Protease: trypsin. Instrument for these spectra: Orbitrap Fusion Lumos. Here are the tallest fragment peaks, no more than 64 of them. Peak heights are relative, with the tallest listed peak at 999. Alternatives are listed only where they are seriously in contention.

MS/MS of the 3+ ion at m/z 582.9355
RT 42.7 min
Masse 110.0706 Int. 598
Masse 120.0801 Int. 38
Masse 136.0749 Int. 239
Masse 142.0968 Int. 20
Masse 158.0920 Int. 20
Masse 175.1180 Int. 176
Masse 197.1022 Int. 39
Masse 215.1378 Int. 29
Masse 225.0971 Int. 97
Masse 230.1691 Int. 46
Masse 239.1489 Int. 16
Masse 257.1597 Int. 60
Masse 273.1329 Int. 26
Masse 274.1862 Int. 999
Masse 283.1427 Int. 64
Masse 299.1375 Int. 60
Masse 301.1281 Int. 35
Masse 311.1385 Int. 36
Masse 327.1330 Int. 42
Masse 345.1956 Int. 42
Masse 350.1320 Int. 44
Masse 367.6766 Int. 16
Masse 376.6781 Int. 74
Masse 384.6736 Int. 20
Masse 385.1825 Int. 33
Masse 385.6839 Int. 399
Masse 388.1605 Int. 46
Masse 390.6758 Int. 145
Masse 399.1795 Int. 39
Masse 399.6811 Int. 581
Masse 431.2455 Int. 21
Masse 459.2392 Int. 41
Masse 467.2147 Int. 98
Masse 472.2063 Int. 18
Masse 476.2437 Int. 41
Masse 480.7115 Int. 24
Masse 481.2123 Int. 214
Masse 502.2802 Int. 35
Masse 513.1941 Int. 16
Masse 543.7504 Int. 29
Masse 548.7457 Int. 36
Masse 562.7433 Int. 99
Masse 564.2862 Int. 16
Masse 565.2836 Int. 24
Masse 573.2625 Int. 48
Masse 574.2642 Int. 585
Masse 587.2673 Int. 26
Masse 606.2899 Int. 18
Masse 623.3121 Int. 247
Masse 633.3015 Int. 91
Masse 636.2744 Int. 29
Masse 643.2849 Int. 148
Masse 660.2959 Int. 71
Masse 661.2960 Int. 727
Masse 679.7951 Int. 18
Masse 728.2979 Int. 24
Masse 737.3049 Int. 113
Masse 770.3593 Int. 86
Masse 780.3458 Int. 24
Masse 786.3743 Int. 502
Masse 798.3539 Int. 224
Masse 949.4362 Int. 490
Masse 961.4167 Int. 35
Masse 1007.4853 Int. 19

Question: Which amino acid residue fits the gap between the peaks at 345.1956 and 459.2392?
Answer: Peak-to-peak difference 114.0436; matches asparagine (N), residue mass 114.0429.

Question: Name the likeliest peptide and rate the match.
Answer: [TMT6plex]-DNDSHYYFSDVR
Certainty: 99%

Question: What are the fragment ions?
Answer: 175.1180 is y(1), 274.1862 is y(2), 476.2437 is y(4), 623.3121 is y(5), 786.3743 is y(6), 949.4362 is y(7), 543.7504 is y(8)^2, 587.2673 is y(9)^2, 345.1956 is b(1), 459.2392 is b(2), 574.2642 is b(3), 661.2960 is b(4), 798.3539 is b(5), 399.6811 is b(5)^2, 961.4167 is b(6), 481.2123 is b(6)^2, 562.7433 is b(7)^2, 636.2744 is b(8)^2, 679.7951 is b(9)^2, 737.3049 is b(10)^2, 158.0920 is y(1)-17, 257.1597 is y(2)-17, 606.2899 is y(5)-17, 643.2849 is b(4)-18, 780.3458 is b(5)-18, 390.6758 is b(5)-18^2, 472.2063 is b(6)-18^2, 728.2979 is b(10)-18^2, 431.2455 is a(2), 633.3015 is a(4), 770.3593 is a(5), 197.1022 is internal-SH-28, 225.0971 is internal-SH, 273.1329 is internal-HY-28, 283.1427 is internal-YF-28, 299.1375 is internal-YY-28, 301.1281 is internal-HY, 311.1385 is internal-YF, 327.1330 is internal-YY, 350.1320 is internal-FSD, 388.1605 is internal-SHY, 513.1941 is internal-YFSD, 110.0706 is H immonium, 120.0801 is F immonium, 136.0749 is Y immonium, 230.1691 is tag ion